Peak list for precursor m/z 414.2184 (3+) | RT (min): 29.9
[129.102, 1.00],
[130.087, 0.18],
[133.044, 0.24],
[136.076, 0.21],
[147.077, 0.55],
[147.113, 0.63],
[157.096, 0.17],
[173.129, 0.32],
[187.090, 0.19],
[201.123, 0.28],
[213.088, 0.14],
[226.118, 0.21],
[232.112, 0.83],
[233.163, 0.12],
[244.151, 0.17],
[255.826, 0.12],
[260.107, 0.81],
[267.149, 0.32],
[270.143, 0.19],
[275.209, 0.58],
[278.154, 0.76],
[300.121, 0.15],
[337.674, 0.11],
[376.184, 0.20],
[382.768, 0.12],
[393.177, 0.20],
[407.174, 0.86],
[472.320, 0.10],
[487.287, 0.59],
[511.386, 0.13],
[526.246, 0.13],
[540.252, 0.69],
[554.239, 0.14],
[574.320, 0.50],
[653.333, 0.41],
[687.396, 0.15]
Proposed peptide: C[Carbamidomethyl]VFFISPDKK (confident, 99%)
Elemental formula: C58H89N13O15S
Monoisotopic mass: 1239.6322 Da
Mass error: +1.0 ppm
Bond coverage: 7 of 9
Precursor neutral mass: 1239.633 Da
Residues the ladder does not order: C1-V2, P7-D8
Ion assignments:
147.113 → y1
275.209 → y2
487.287 → y4
244.151 → y4++
574.320 → y5
687.396 → y6
260.107 → b2
407.174 → b3
554.239 → b4
129.102 → y1-H2O
130.087 → y1-NH3
133.044 → a1
232.112 → a2
526.246 → a4
173.129 → internal-IS-CO
201.123 → internal-IS
213.088 → internal-PD
300.121 → internal-SPD

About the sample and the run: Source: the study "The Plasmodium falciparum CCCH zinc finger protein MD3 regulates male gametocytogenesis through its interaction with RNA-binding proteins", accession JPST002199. Conditions of this sample: organism: Plasmodium falciparum. enzyme=trypsin. Precursors were fragmented using HCD.